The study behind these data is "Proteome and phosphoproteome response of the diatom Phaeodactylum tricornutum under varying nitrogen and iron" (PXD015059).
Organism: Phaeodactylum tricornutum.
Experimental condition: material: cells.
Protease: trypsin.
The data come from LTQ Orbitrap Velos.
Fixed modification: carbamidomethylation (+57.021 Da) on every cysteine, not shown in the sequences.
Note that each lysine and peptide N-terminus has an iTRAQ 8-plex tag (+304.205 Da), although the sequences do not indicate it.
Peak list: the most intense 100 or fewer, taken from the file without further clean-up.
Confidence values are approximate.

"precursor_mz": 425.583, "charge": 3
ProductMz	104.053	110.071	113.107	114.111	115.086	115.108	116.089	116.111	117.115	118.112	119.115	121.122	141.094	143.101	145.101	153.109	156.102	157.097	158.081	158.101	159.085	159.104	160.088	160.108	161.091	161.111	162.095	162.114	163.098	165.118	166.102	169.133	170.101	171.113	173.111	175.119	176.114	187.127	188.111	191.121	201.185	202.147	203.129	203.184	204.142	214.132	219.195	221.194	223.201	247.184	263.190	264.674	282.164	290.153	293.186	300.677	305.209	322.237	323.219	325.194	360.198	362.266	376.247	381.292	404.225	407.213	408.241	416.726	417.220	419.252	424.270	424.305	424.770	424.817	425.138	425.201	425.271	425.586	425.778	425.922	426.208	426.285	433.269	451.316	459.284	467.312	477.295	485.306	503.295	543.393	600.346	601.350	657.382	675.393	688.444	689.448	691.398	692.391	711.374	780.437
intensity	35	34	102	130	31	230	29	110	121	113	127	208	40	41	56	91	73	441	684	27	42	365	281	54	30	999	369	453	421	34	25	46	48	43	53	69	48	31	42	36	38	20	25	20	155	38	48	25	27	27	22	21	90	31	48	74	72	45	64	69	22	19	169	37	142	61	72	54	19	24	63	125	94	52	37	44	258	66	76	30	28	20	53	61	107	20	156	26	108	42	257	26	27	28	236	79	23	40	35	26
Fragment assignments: y1 175.119, y4 404.225, y5 503.295, y6 600.346, y6(2+) 300.677, b1 376.247, b2 477.295, b4 675.393, y8-18 780.437, b2-18 459.284, b4-18 657.382, p(3+) 425.586, reporter ion 113.107, reporter ion 114.111, reporter ion 115.108, reporter ion 116.111, reporter ion 117.115, reporter ion 118.112, reporter ion 119.115, reporter ion 121.122, p(3+)+i 425.922, y6+i 601.350
Best hit: ATPTPVASAR, 0.99
Intensity explained: 24%
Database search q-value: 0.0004
Taxon: Phaeodactylum tricornutum
Order not fixed by the main ion series: P3-T4, A7-A9